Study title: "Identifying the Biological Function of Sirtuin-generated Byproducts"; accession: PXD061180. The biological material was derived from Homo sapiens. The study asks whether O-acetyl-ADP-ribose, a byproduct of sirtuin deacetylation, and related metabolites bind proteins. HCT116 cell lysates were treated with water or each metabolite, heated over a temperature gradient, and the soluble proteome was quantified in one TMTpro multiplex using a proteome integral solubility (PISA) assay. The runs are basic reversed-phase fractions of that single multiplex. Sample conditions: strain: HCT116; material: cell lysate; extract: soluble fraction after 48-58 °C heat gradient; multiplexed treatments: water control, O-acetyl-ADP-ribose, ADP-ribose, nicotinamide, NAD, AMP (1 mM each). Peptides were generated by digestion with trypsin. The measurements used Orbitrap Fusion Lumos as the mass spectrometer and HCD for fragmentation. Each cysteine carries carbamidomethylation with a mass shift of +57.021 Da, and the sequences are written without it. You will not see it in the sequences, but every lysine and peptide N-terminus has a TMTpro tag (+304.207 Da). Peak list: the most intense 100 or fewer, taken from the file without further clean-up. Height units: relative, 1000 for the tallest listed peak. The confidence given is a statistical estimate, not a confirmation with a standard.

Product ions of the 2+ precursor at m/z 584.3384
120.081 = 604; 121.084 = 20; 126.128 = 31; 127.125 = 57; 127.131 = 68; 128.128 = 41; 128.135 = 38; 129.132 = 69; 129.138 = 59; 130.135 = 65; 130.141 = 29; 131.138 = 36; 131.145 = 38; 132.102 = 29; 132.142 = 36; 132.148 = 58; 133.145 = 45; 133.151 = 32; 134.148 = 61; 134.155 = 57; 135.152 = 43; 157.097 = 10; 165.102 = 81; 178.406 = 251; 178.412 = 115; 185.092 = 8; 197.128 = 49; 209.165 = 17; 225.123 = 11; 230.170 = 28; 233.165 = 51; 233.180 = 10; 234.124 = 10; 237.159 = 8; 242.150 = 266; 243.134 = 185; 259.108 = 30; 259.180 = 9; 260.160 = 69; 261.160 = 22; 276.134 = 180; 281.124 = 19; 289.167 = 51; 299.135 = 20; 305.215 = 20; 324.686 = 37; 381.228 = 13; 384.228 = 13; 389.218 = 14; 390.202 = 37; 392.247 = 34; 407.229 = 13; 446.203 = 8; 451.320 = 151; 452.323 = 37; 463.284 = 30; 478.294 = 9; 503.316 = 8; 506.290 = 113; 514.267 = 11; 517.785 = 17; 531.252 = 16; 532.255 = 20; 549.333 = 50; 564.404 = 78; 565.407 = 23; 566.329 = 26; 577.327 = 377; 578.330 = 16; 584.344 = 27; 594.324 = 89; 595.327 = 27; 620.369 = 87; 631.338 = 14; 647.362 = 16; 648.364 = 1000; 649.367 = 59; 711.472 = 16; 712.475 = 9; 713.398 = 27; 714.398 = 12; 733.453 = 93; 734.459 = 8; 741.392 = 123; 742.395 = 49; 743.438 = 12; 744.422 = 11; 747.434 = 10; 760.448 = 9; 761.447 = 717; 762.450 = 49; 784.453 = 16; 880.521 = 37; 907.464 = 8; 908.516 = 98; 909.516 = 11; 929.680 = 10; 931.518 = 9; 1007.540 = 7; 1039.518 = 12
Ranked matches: {"SNAALFQL": 0.99}
Precursor mass error: +0.2 ppm; Intensity explained: 75%; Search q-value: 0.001; Precursor neutral mass: 1166.662 Da
Fragment assignments: 120.081 (imm F); 121.084 (imm F isotope); 126.128 (reporter ion); 127.125 (reporter ion); 127.131 (reporter ion); 128.128 (reporter ion); 128.135 (reporter ion); 129.132 (reporter ion); 129.138 (reporter ion); 130.135 (reporter ion); 130.141 (reporter ion); 131.138 (reporter ion); 131.145 (reporter ion); 132.142 (reporter ion); 132.148 (reporter ion); 133.145 (reporter ion); 133.151 (reporter ion); 134.148 (reporter ion); 134.155 (reporter ion); 135.152 (reporter ion); 233.165 (int(LF-CO)); 242.150 (y2-H2O+); 243.134 (y2-NH3+); 260.160 (y2+); 261.160 (int(LF)); 276.134 (int(FQ)); 305.215 (whole tag); 389.218 (y3-H2O+); 390.202 (y3-NH3+); 392.247 (b1+); 407.229 (y3+); 478.294 (a2+); 506.290 (b2+); 549.333 (a3+); 577.327 (b3+); 578.330 (b3+ isotope); 620.369 (a4+); 631.338 (b4-NH3+); 648.364 (b4+); 649.367 (b4+ isotope); 733.453 (a5+); 734.459 (a5+ isotope); 743.438 (b5-H2O+); 744.422 (b5-NH3+); 761.447 (b5+); 762.450 (b5+ isotope); 880.521 (a6+); 908.516 (b6+); 909.516 (b6+ isotope)